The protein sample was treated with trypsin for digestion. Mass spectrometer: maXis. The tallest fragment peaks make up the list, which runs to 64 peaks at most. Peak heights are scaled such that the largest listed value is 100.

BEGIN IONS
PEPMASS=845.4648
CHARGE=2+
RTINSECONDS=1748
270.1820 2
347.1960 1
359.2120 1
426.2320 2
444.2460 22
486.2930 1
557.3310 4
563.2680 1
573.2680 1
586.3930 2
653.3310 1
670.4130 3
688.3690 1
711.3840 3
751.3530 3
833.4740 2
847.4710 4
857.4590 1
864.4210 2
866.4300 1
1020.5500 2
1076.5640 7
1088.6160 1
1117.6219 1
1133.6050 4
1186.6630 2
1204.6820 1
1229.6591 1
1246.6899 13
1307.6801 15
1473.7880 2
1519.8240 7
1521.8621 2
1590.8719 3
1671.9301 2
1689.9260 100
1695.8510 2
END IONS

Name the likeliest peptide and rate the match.
VAVLCKENYLLPEAK (confidence 0.99)

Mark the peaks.
b3 270.18, y3 347.20, y4-H2O 426.23, y4 444.25, y5 557.33, y6 670.41, y7 833.47, b8 857.46, y9 1076.56, b10 1133.61, b11-NH3 1229.66, b11 1246.69, y11 1307.68, y13 1519.82, y14 1590.87, p 1689.93

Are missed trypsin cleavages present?
Missed after K6; count 1.

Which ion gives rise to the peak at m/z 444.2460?
The peak at m/z 444.2460 comes from y4, that is, the last 4 residues (PEAK), charge 1+.

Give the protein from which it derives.
Complement factor H-related protein 5 (CFHR5, Q9BXR6), residues 413 to 427.

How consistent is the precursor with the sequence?
The m/z should be 845.4658 in theory, so the error is -1.2 ppm.